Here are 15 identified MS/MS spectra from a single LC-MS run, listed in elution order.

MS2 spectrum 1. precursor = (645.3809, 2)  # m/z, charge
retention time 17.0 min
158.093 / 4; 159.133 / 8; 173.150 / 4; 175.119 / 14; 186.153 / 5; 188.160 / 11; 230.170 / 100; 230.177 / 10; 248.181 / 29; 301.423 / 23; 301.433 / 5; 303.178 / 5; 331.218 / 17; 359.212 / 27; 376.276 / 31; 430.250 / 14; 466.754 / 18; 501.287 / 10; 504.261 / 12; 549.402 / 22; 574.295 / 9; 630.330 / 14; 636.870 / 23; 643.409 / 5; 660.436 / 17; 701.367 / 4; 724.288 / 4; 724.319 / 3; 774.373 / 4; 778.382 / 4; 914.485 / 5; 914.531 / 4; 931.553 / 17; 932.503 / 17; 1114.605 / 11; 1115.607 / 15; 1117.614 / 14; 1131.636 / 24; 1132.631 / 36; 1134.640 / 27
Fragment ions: y1 +K[TMT6plex] = 376.276 | y4 +AGR = 660.436 | y7 +AAE = 931.553 | b1 +[TMT6plex]-E = 359.212 | b2 +A = 430.250 | b3 +A = 501.287 | b4 +E = 630.330 | b5 +A = 701.367 | b7 +GR = 914.485 | y4-17 = 643.409 | y7-17 = 914.531 | a1 = 331.218 | precursor-17^2 = 636.870 | whole tag = 230.170
Hits:
* [TMT6plex]-EAAEAGRK[TMT6plex], 99%
Protein: Unconventional myosin-XVIIIa (Myo18a, Q9JMH9); Organism: Mus musculus; Residues the ladder does not order: G6-R7

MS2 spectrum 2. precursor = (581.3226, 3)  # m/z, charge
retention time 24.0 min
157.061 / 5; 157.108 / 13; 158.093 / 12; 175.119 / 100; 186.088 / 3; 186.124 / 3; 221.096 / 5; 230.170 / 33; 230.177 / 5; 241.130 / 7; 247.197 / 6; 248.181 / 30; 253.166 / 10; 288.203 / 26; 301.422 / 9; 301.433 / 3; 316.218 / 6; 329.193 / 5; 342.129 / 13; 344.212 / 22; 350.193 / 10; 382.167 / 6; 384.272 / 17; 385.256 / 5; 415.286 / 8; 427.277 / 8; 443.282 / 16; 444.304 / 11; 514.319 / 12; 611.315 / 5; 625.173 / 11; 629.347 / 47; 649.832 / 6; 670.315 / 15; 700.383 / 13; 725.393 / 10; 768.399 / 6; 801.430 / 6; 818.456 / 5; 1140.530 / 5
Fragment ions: y1 +R = 175.119 | y3 +LR = 444.304 | b1 +[TMT6plex]-N = 344.212 | b2 +V = 443.282 | b3 +A = 514.319 | b4 +D = 629.347 | b5 +A = 700.383 | b6 +T = 801.430 | b10^2 = 649.832 | y1-18 = 157.108 | y1-17 = 158.093 | y3-17 = 427.277 | y6-17 = 768.399 | a1 = 316.218 | a2 = 415.286 | internal-ATR = 329.193 | internal-PED = 342.129 | internal-PEDLR = 611.315 | whole tag = 230.170
Hits:
* [TMT6plex]-NVADATRPEDLRR, 99%
Protein: Serine and arginine-rich splicing factor 12 (Srsf12, A3KG57); Organism: Mus musculus; Residues the ladder does not order: R7-D10, L11-R12

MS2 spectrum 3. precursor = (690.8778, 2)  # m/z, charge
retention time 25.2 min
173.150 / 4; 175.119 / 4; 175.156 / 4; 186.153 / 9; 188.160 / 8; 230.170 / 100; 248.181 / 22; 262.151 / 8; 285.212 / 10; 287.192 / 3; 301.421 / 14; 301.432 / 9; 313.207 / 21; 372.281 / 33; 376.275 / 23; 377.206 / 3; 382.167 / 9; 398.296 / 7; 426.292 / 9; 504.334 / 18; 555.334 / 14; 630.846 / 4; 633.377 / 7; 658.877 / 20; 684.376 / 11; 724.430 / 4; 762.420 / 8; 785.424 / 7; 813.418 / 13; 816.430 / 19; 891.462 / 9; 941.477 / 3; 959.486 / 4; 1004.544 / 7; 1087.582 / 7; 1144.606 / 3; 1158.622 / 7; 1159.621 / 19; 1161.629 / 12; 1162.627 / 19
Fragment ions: y1 +K[TMT6plex] = 376.275 | y2 +Q = 504.334 | y3 +E = 633.377 | y4 +E = 762.420 | y5 +E = 891.462 | y6 +I = 1004.544 | b1 +[TMT6plex]-M[Oxidation] = 377.206 | b2-64 = 426.292 | b3-64 = 555.334 | b4-64 = 684.376 | b5-64 = 813.418 | b6-64 = 941.477 | precursor-64^2 = 658.877 | whole tag = 230.170
Hits:
* [TMT6plex]-M[Oxidation]IEEEQK[TMT6plex], 90%
Protein: Pericentriolar material 1 protein (Pcm1, Q9R0L6); Organism: Mus musculus; Residues the ladder does not order: none

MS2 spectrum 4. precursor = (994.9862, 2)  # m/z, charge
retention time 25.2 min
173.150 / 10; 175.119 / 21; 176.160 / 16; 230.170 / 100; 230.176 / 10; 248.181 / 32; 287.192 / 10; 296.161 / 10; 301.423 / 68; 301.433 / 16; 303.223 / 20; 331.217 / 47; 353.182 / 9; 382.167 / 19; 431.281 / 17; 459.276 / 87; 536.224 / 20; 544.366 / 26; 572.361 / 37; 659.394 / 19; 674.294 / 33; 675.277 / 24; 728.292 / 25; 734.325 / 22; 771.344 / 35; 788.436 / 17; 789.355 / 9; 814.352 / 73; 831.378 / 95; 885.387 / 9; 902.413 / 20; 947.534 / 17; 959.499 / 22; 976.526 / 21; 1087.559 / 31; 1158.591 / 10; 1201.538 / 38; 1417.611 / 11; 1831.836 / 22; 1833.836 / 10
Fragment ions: y1 +R = 175.119 | y5 = 536.224 | y7 +PT = 734.325 | y8 +P = 831.378 | y9 +A = 902.413 | y12 +GNQ = 1201.538 | y14 +SE = 1417.611 | b1 +[TMT6plex]-T = 331.217 | b2 +Q = 459.276 | b3 +L = 572.361 | b4 +S = 659.394 | b5 +E = 788.436 | b7 +GN = 959.499 | b8 +Q = 1087.559 | b9 +A = 1158.591 | y8-17 = 814.352 | y9-17 = 885.387 | a1 = 303.223 | a2 = 431.281 | a3 = 544.366 | internal-PPT = 296.161 | internal-PPTG = 353.182 | whole tag = 230.170
Hits:
* [TMT6plex]-TQLSEGNQAPPTGC[Carbamidomethyl]SGR, 99%
Protein: Kinesin-like protein KIFC2 (Kifc2, O08672); Organism: Mus musculus; Residues the ladder does not order: G6-N7, P11-T12, G13-G16

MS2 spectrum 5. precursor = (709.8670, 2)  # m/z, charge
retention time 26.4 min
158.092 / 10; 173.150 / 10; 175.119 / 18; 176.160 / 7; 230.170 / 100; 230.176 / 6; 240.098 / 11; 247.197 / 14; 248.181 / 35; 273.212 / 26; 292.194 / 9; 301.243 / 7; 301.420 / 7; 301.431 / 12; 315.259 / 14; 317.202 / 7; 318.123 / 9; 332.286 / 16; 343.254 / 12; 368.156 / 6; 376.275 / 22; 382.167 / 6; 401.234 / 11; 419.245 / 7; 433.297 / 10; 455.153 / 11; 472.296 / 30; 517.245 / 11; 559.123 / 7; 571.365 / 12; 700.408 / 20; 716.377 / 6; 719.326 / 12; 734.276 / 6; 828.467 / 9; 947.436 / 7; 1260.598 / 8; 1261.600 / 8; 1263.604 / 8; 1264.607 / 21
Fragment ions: y1 +R = 175.119 | y5 = 719.326 | y7 +VE = 947.436 | b1 +[TMT6plex]-L = 343.254 | b2 +E = 472.296 | b3 +V = 571.365 | b4 +E = 700.408 | b5 +Q = 828.467 | y1-17 = 158.092 | y2-17 = 318.123 | a1 = 315.259 | whole tag = 230.170
Hits:
* [TMT6plex]-LEVEQQQC[Carbamidomethyl]R, 99%
Protein: Centrobin (Cntrob, Q8CB62); Organism: Mus musculus; Residues the ladder does not order: Q6-C8

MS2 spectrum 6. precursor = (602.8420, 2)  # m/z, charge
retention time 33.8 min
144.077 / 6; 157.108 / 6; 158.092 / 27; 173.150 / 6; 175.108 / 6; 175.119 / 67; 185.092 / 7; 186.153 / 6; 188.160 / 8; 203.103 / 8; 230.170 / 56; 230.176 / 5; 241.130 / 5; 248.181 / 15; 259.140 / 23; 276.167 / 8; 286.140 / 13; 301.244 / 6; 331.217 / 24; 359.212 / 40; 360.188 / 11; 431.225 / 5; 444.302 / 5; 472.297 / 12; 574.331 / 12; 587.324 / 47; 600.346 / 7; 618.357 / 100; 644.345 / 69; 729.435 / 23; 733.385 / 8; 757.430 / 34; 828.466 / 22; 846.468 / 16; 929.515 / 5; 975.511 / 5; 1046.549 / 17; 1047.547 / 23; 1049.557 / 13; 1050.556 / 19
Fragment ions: y1 +R = 175.119 | y2 +T = 276.167 | y6 = 618.357 | y7 +D = 733.385 | y8 +I = 846.468 | b1 +[TMT6plex]-E = 359.212 | b2 +I = 472.297 | b3 +D = 587.324 | b4 +G = 644.345 | b5 +I = 757.430 | b6 +A = 828.466 | b7 +T = 929.515 | y1-18 = 157.108 | y1-17 = 158.092 | y2-17 = 259.140 | y3-17 = 360.188 | y4-17 = 431.225 | y6-18 = 600.346 | a1 = 331.217 | a2 = 444.302 | a5 = 729.435 | internal-TT-28 = 175.108 | internal-TT-18 = 185.092 | internal-TT = 203.103 | internal-IDG = 286.140 | whole tag = 230.170
Hits:
* [TMT6plex]-EIDGIATTR, 99%
Protein: Receptor-type tyrosine-protein phosphatase delta (Ptprd, Q64487); Organism: Mus musculus; Residues the ladder does not order: none

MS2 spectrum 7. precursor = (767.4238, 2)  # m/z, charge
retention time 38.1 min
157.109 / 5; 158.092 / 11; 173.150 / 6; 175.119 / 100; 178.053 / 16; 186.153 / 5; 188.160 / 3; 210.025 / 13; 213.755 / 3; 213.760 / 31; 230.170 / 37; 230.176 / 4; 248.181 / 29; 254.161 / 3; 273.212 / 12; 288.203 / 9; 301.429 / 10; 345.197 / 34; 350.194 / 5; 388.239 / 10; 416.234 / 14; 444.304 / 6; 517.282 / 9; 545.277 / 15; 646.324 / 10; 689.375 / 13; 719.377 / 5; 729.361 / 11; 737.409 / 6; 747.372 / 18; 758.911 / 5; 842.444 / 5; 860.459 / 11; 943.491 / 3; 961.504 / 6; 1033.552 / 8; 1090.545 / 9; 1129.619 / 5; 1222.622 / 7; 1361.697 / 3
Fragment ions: y1 +R = 175.119 | y3 +LR = 444.304 | b1 +[TMT6plex]-D = 345.197 | b2 +A = 416.234 | b3 +E = 545.277 | b4 +T = 646.324 | b5 +T = 747.372 | b6 +L = 860.459 | b7 +T = 961.504 | b8 +E = 1090.545 | y1-18 = 157.109 | y1-17 = 158.092 | b5-18 = 729.361 | b6-18 = 842.444 | b7-18 = 943.491 | a2 = 388.239 | a3 = 517.282 | a5 = 719.377 | precursor-17^2 = 758.911 | whole tag = 230.170
Hits:
* [TMT6plex]-DAETTLTELRR, 99%
Protein: Keratin, type I cytoskeletal 18 (Krt18, P05784); Organism: Mus musculus; Residues the ladder does not order: L9-R10

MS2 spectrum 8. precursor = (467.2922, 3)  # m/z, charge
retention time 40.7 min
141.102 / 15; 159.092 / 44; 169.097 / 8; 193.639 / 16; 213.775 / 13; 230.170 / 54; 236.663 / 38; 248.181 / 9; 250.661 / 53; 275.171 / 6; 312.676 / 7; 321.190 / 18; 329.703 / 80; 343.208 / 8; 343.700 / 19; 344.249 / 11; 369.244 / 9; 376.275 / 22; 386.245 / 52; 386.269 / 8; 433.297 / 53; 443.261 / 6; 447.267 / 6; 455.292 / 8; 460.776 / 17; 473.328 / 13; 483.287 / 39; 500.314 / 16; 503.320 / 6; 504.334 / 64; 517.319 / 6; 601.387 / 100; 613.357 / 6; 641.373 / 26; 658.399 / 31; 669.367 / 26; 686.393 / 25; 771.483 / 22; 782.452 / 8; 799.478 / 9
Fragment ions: y1 +K[TMT6plex] = 376.275 | y2 +G = 433.297 | y3 +A = 504.334 | y4 +P = 601.387 | b1 +[TMT6plex]-R = 386.269 | b1^2 = 193.639 | b2 +N = 500.314 | b2^2 = 250.661 | b3 +W = 686.393 | b3^2 = 343.700 | b4 +I = 799.478 | b2-17 = 483.287 | b3-17 = 669.367 | b4-17 = 782.452 | a3 = 658.399 | a4 = 771.483 | internal-PA-28 = 141.102 | internal-PA = 169.097 | W immonium = 159.092 | whole tag = 230.170
Hits:
* [TMT6plex]-RNWIPAGK[TMT6plex], 99%
Protein: Homer protein homolog 3 (Homer3, Q99JP6); Organism: Mus musculus; Residues the ladder does not order: none

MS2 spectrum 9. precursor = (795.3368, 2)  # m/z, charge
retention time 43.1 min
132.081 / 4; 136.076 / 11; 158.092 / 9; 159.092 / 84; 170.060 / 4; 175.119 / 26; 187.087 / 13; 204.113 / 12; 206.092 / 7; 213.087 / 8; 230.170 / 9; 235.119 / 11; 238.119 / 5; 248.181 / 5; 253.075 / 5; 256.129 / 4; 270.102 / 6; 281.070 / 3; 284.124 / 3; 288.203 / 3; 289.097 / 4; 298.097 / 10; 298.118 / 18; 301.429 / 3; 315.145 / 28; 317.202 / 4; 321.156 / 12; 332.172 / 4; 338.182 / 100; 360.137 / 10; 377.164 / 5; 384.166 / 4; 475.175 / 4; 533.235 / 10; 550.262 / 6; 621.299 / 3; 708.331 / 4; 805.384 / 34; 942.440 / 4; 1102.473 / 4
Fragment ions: y1 +R = 175.119 | y2 +Y = 338.182 | y4 +PD = 550.262 | y5 +A = 621.299 | y6 +S = 708.331 | y7 +P = 805.384 | y8 +H = 942.440 | y9 +C[Carbamidomethyl] = 1102.473 | b2 +[Acetyl]-MW = 360.137 | y1-17 = 158.092 | y2-17 = 321.156 | y4-17 = 533.235 | internal-PD = 213.087 | internal-HP = 235.119 | internal-PSA-18 = 238.119 | internal-PSA = 256.129 | internal-C[Carbamidomethyl]H-28 = 270.102 | internal-APD = 284.124 | internal-QC[Carbamidomethyl] = 289.097 | internal-C[Carbamidomethyl]H = 298.097 | internal-WQ = 315.145 | internal-WQC[Carbamidomethyl] = 475.175 | Y immonium = 136.076 | W immonium = 159.092
Hits:
* [Acetyl]-MWQC[Carbamidomethyl]HPSAPDYR, 99%
Residues the ladder does not order: M1-W2, P9-D10

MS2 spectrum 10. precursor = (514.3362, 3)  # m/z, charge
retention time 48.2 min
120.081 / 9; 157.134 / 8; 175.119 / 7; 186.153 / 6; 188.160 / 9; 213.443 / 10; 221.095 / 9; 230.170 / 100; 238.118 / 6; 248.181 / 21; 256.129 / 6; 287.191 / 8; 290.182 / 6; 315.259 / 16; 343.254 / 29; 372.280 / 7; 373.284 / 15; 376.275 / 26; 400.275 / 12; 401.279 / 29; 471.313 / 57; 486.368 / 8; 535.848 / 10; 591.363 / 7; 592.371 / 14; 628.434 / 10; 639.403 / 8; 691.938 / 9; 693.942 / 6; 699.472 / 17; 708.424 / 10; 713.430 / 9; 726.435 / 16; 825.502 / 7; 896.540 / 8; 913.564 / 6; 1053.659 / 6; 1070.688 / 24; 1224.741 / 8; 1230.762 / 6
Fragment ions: y1 +K[TMT6plex] = 376.275 | y8 = 1070.688 | y8^2 = 535.848 | b1 +[TMT6plex]-L = 343.254 | b2 +Q = 471.313 | b4 +PA = 639.403 | b5 +S = 726.435 | b6 +V = 825.502 | b7 +A = 896.540 | y3-17 = 628.434 | y4-17 = 699.472 | y8-17 = 1053.659 | y9-17^2 = 591.363 | b5-18 = 708.424 | a1 = 315.259 | internal-PAS-18 = 238.118 | internal-PAS = 256.129 | whole tag = 230.170
Hits:
* [TMT6plex]-LQPASVALRK[TMT6plex], 99%
Protein: IQ motif and SEC7 domain-containing protein 2 (Iqsec2, Q5DU25); Organism: Mus musculus; Residues the ladder does not order: P3-A4, L8-R9

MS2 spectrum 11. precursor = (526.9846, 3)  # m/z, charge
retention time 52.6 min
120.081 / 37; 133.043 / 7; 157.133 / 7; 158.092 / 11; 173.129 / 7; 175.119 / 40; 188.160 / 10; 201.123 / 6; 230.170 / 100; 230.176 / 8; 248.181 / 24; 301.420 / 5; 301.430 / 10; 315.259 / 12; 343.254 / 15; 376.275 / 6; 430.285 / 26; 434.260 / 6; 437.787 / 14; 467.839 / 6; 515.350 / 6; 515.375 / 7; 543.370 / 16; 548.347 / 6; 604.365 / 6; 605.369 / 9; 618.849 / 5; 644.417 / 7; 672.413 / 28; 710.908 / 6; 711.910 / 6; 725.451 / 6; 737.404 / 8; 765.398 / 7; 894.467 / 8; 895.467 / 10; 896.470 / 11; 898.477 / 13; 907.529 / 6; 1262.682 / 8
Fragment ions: y1 +R = 175.119 | y5 = 907.529 | y8^2 +SLE = 618.849 | b1 +[TMT6plex]-I = 343.254 | b2 +S = 430.285 | b3 +L = 543.370 | b4 +E = 672.413 | y1-17 = 158.092 | y2-17 = 515.350 | a1 = 315.259 | a3 = 515.375 | a4 = 644.417 | F immonium = 120.081 | whole tag = 230.170
Hits:
* [TMT6plex]-ISLEFNNK[TMT6plex]R, 98%
Protein: Diacylglycerol kinase eta (Dgkh, D3YXJ0); Organism: Mus musculus; Residues the ladder does not order: F5-K8

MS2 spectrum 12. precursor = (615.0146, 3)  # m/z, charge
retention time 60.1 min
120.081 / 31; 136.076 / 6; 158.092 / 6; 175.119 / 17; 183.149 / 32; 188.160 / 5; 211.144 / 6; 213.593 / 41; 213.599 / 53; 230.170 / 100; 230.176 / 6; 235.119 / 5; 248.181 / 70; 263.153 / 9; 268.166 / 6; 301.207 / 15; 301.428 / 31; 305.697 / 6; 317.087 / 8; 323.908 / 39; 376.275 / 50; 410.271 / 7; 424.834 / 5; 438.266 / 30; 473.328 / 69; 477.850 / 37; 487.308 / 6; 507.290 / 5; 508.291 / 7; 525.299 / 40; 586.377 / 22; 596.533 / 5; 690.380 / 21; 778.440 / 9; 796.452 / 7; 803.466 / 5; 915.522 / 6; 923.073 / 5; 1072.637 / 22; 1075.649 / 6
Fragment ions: y1 +K[TMT6plex] = 376.275 | y2 +P = 473.328 | y4 +GC[Carbamidomethyl] = 690.380 | y5 +L = 803.466 | b1 +[TMT6plex]-A = 301.207 | b2 +H = 438.266 | b3 +S = 525.299 | b3^2 = 263.153 | b6 +IAS = 796.452 | b3-18 = 507.290 | b6-18 = 778.440 | a2 = 410.271 | internal-PLG = 268.166 | F immonium = 120.081 | whole tag = 230.170
Hits:
* [TMT6plex]-AHSIASFPLGC[Carbamidomethyl]PK[TMT6plex], 99%
Protein: Rho guanine nucleotide exchange factor 4 (Arhgef4, E9PYK8); Organism: Mus musculus; Residues the ladder does not order: I4-S6, F7-P8, G10-C11

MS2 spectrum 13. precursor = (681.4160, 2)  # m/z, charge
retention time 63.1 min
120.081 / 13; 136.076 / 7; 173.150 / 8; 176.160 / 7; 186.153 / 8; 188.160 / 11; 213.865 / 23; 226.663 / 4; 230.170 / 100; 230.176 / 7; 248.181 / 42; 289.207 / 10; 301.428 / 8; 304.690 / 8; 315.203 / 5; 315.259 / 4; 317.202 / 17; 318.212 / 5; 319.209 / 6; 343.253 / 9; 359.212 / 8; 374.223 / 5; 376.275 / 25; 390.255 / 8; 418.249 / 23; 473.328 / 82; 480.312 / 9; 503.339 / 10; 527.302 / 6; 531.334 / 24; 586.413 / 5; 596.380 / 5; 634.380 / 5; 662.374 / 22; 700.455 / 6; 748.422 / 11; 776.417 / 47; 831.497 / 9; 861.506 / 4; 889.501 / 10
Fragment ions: y1 +K[TMT6plex] = 376.275 | y2 +P = 473.328 | y3 +L = 586.413 | y4 +N = 700.455 | y5 +M = 831.497 | b1 +[TMT6plex]-S = 317.202 | b2 +T = 418.249 | b3 +L = 531.334 | b4 +M = 662.374 | b5 +N = 776.417 | b6 +L = 889.501 | a1 = 289.207 | a2 = 390.255 | a3 = 503.339 | a4 = 634.380 | a5 = 748.422 | a6 = 861.506 | whole tag = 230.170
Hits:
* [TMT6plex]-STLMNLPK[TMT6plex], 99%
Protein: Stonin-2 (Ston2, Q8BZ60); Organism: Mus musculus; Residues the ladder does not order: none

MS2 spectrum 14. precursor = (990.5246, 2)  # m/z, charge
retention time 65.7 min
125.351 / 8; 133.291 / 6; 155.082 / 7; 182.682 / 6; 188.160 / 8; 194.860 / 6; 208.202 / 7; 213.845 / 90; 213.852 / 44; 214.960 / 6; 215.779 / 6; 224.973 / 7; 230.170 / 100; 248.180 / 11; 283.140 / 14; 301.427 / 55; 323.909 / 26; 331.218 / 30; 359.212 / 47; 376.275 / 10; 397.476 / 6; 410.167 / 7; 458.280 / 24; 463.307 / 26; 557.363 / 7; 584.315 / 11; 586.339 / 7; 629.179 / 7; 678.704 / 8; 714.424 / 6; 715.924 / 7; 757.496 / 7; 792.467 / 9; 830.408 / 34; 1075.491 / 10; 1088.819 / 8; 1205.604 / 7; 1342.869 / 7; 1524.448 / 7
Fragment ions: y1 +K[TMT6plex] = 376.275 | y2 +S = 463.307 | y5 +SLE = 792.467 | b1 +[TMT6plex]-E = 359.212 | b2 +V = 458.280 | b3 +Q = 586.339 | b5 +ED = 830.408 | b7 +MN = 1075.491 | a1 = 331.218 | whole tag = 230.170
Hits:
* [TMT6plex]-EVQEDMNLSLESK[TMT6plex], 99%
Protein: Cytochrome P450 7B1 (Cyp7b1, Q60991); Organism: Mus musculus; Residues the ladder does not order: E4-D5, M6-N7, S9-E11

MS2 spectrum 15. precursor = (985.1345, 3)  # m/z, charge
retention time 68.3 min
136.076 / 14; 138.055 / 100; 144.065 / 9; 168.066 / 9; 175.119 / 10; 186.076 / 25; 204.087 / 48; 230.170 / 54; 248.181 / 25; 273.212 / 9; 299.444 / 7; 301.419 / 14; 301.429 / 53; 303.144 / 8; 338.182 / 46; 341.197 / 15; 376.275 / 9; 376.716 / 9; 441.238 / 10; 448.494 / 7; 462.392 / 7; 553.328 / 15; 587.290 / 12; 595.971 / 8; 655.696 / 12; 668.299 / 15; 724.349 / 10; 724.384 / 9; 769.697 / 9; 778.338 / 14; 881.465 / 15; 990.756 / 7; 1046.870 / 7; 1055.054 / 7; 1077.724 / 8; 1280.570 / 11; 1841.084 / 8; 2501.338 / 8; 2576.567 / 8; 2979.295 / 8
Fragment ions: y1 +R = 175.119 | y2 +Y = 338.182 | y5 +SQD = 668.299 | y11 = 1280.570 | b3 +[TMT6plex]-VSH = 553.328 | b4^2 +Q = 341.197 | b5^2 +A = 376.716 | b6 +E = 881.465 | b6^2 = 441.238 | b8^2 +YE = 587.290 | Y immonium = 136.076 | whole tag = 230.170
Hits:
* [TMT6plex]-VSHQAEYELNIC[Carbamidomethyl]PETGLDSQDYR, 90%
Protein: Differentially expressed in FDCP 8 (Def8, Q99J78); Organism: Mus musculus; Residues the ladder does not order: V1-H3, Y7-E8, L9-C12, P13-D18, S19-D21

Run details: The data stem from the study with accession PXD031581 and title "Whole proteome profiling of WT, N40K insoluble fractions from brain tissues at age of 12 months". Organism of origin: Mus musculus. Experimental condition: run type: fraction series; material: hippocampus; time: 12 months of age; extract: RIPA-insoluble fraction (8 M urea, 2% SDS); tmt mix: wild type and N40K transgenic; fraction: 28. Protease used: trypsin. Instrument: Q Exactive HF; fragmentation: HCD.